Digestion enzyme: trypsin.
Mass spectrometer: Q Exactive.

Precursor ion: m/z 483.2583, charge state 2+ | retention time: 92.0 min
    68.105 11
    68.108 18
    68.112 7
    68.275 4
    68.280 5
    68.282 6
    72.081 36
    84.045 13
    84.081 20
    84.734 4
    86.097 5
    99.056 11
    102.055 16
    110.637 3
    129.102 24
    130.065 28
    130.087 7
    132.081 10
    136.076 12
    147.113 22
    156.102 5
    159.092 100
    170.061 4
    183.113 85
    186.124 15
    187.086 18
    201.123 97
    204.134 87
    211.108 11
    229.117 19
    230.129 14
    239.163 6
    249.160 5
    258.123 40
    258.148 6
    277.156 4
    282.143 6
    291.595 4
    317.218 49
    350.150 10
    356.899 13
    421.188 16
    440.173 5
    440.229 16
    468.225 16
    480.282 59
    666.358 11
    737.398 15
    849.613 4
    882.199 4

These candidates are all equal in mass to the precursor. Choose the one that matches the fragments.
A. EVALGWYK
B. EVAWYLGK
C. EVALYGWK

EVAWYLGK, choice B.

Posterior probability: 99%
Fragment assignments: y1 147.113, y2 204.134, y3 317.218, y4 480.282, y5 666.358, y6 737.398, b2 229.117, y1-H2O 129.102, y1-NH3 130.087, y2-H2O 186.124, b2-H2O 211.108, b3-H2O 282.143, b4-H2O 468.225, a1 102.055, a2 201.123, AW-CO internal 230.129, YL-CO internal 249.160, AW internal 258.123, YL internal 277.156, WY internal 350.150, AWY internal 421.188, imm V 72.081, imm E-H2O 84.045, imm K-NH3 84.081, imm L/I 86.097, imm Y 136.076, imm W 159.092